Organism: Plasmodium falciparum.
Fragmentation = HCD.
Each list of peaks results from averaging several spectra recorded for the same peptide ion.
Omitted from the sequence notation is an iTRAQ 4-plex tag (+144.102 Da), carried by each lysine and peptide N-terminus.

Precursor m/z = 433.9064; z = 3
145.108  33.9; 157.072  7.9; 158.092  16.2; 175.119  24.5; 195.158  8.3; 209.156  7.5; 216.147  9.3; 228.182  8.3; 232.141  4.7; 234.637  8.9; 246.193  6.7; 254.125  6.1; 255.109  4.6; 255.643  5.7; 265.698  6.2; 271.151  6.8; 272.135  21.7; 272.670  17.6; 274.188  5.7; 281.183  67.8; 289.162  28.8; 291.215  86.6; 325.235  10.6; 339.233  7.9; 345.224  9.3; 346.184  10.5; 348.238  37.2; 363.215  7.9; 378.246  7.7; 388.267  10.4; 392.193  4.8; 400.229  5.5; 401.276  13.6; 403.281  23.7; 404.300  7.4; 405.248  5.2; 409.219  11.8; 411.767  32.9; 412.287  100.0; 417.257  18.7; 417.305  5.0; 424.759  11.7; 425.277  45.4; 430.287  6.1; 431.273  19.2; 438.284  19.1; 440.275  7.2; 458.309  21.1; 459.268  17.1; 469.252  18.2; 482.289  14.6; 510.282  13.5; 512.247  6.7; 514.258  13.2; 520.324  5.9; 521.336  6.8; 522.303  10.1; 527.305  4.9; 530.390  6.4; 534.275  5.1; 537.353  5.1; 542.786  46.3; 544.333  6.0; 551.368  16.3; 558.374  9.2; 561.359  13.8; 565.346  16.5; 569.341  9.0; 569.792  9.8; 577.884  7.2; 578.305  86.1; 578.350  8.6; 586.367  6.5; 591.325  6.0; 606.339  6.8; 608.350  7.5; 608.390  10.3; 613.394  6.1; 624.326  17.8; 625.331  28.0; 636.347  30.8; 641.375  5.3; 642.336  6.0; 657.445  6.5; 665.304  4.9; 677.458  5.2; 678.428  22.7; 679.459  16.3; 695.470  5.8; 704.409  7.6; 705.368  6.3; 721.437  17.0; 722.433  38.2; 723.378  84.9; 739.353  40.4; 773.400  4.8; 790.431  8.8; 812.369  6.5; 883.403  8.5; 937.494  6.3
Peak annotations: 291.215 = y1 +K | 561.359 = y3 +NR | 281.183 = y3(2+) | 790.431 = y5 +ND | 937.494 = y6 +F | 469.252 = y6(2+) | 542.786 = y7(2+) +F | 216.147 = b1 +A | 363.215 = b2 +F | 510.282 = b3 +F | 624.326 = b4 +N | 739.353 = b5 +D | 274.188 = y1-NH3 | 430.287 = y2-NH3 | 544.333 = y3-NH3 | 272.670 = y3-NH3(2+) | 773.400 = y5-NH3 | 534.275 = y7-NH3(2+) | 482.289 = a3 | 145.108 = cleaved tag
Suggested sequence: AFFNDNRK
Estimated probability: 0.99
Mods: only the fixed ones
Elemental formula: C53[13C]6H90N16[15N]2O15
Intensity explained: 26%
Bond coverage: 6 of 7
Order taken from the database: N6-R7